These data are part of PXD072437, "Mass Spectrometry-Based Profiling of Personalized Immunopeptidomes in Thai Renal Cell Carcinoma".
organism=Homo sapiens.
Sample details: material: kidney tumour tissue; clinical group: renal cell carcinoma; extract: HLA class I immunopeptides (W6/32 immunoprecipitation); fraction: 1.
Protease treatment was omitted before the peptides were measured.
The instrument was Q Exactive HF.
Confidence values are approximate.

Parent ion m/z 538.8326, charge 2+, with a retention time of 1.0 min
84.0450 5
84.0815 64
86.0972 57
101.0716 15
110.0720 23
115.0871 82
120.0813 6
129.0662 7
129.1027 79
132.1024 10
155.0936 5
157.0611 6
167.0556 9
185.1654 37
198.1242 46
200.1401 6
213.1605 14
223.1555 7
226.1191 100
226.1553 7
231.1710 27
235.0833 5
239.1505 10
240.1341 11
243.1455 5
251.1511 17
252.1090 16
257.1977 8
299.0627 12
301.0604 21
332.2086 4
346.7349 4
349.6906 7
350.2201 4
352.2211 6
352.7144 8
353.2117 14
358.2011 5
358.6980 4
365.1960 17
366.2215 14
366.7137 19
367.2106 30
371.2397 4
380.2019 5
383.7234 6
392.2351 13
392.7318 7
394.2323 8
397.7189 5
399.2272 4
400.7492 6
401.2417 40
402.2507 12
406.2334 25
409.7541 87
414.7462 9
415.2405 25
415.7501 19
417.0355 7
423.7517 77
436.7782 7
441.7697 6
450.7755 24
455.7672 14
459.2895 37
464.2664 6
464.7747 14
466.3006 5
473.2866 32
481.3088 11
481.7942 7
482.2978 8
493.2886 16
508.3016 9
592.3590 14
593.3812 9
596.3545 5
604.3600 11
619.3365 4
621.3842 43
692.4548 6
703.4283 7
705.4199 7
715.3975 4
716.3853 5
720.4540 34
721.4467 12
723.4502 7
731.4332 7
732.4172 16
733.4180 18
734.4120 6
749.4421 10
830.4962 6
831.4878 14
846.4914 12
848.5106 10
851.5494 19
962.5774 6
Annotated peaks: 132.10 (y1 +L) | 231.17 (y2 +V) | 723.45 (y6) | 851.55 (y7 +K) | 226.12 (b2 +PQ) | 596.35 (b5 +KKN) | 733.42 (b6 +H) | 367.21 (b6(2+)) | 846.49 (b7 +L) | 423.75 (b7(2+)) | 473.29 (b8(2+) +V) | 213.16 (y2-H2O) | 962.58 (y8-NH3) | 481.79 (y8-NH3(2+)) | 715.40 (b6-H2O) | 716.39 (b6-NH3) | 358.20 (b6-H2O(2+)) | 358.70 (b6-NH3(2+)) | 414.75 (b7-H2O(2+)) | 415.24 (b7-NH3(2+)) | 464.77 (b8-NH3(2+)) | 198.12 (a2) | 705.42 (a6) | 350.22 (int. HLV) | 365.20 (int. NHL) | 371.24 (int. KKN) | 464.27 (int. NHLV) | 493.29 (int. KNHL) | 508.30 (int. KKNH) | 84.05 (Q-NH3 immonium) | 84.08 (K-NH3 immonium) | 86.10 (L/I immonium) | 101.07 (Q immonium) | 110.07 (H immonium) | 482.30 (y8-NH3(2+) iso1)
Possible sequences:
  PQKKNHLVL (prob. 99%)
PTMs: none; Calculated mass: 1075.6502 Da; Precursor mass error: +0.4 ppm; Matched intensity: 42%; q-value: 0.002; Protein's organism: Homo sapiens; Residues the ladder does not order: P1-Q2, K4-N5